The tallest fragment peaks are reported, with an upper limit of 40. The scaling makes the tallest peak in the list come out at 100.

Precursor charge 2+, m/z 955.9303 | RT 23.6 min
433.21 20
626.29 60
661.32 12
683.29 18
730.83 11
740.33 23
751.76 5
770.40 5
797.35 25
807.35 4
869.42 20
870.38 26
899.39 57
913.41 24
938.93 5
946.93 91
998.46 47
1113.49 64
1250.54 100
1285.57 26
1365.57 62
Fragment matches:
1250.54,y10
946.93,precursor-H2O++
1113.49,y9
1365.57,y11
626.29,y5
899.39,y15++
998.46,y8
1285.57,b11
797.35,y13++
913.41,b8
433.21,b4
869.42,y7
683.29,y11++
661.32,b6
730.83,y12-H2O++
Top candidate: IGFDLDHDEKDSSYNR - high, 99%
Theoretical neutral mass: 1909.8442 Da; Precursor mass error: +0.9 ppm; Intensity explained: 90%; Bonds covered: 9 of 15; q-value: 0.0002; Order not fixed by the main ion series: G2-F3, K10-D11, S12-R16

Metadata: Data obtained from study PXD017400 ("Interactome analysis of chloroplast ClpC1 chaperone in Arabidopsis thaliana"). The sample under study is from Arabidopsis thaliana. Experimental condition: material: rosette leaf, StrepTactin affinity eluate. The digest was prepared with trypsin. Mass spectrometer used: Q Exactive.